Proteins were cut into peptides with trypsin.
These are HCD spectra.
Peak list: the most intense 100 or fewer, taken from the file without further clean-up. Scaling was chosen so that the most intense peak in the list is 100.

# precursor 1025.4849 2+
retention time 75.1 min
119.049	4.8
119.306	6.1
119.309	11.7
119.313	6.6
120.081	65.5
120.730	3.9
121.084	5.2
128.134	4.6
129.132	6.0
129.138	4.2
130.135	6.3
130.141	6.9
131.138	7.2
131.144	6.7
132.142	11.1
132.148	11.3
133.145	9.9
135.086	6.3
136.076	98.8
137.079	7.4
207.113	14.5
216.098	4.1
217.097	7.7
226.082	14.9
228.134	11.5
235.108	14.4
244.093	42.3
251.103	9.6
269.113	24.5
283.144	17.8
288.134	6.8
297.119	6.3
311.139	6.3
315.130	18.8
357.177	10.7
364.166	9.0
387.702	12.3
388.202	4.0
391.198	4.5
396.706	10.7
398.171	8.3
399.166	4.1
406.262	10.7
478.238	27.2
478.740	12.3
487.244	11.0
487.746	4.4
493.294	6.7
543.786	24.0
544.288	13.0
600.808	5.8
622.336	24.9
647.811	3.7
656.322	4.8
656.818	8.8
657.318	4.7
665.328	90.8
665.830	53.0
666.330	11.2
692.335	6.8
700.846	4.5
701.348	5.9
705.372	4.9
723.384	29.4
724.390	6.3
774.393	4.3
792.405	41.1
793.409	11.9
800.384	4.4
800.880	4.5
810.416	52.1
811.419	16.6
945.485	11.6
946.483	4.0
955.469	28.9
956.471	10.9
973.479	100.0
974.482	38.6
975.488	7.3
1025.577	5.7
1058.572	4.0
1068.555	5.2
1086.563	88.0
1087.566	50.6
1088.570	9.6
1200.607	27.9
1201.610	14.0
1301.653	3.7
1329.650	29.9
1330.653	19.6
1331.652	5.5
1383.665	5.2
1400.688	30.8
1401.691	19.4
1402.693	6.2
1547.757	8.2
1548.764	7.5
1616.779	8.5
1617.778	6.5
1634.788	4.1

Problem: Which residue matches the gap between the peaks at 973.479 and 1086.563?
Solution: The match is leucine or isoleucine (L/I): gap 113.084, residue mass 113.084.

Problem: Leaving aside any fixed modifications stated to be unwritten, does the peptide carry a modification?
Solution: Yes. The peptide carries the following: a TMTpro tag on the N-terminus.

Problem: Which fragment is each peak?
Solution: 269.113 y2, 406.262 b1, 493.294 b2, 622.336 b3, 723.384 b4, 810.416 b5, 973.479 b6, 1086.563 b7, 1200.607 b8, 1329.650 b9, 1400.688 b10, 1547.757 b11, 1634.788 b12, 251.103 y2-H2O, 398.171 y3-H2O, 705.372 b4-H2O, 792.405 b5-H2O, 955.469 b6-H2O, 1068.555 b7-H2O, 1383.665 b10-NH3, 1616.779 b12-H2O, 945.485 a6, 1058.572 a7, 1301.653 a9, 207.113 int(FS-CO), 216.098 int(NE-CO), 217.097 int(FS-H2O), 226.082 int(NE-H2O), 228.134 int(LN), 235.108 int(FS), 244.093 int(NE), 283.144 int(FY-CO), 297.119 int(NEA-H2O), 311.139 int(FY), 315.130 int(NEA), 357.177 int(LNE), 391.198 int(YLN), 120.081 F immonium, 136.076 Y immonium, 128.134 tag reporter, 129.132 tag reporter, 129.138 tag reporter, 130.135 tag reporter, 130.141 tag reporter, 131.138 tag reporter, 131.144 tag reporter, 132.142 tag reporter, 132.148 tag reporter, 133.145 tag reporter, 121.084 F immonium M+1, 137.079 Y immonium M+1, 724.390 b4 M+1, 793.409 b5-H2O M+1, 811.419 b5 M+1, 946.483 a6 M+1, 956.471 b6-H2O M+1, 974.482 b6 M+1, 975.488 b6 M+2, 1087.566 b7 M+1, 1088.570 b7 M+2, 1201.610 b8 M+1, 1330.653 b9 M+1, 1331.652 b9 M+2, 1401.691 b10 M+1, 1402.693 b10 M+2, 1548.764 b11 M+1, 1617.778 b12-H2O M+1

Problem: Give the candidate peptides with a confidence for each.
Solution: [TMTpro]-TSETSYLNEAFSFYS
Probability correct: 0.99
Lower-ranked matches: none in contention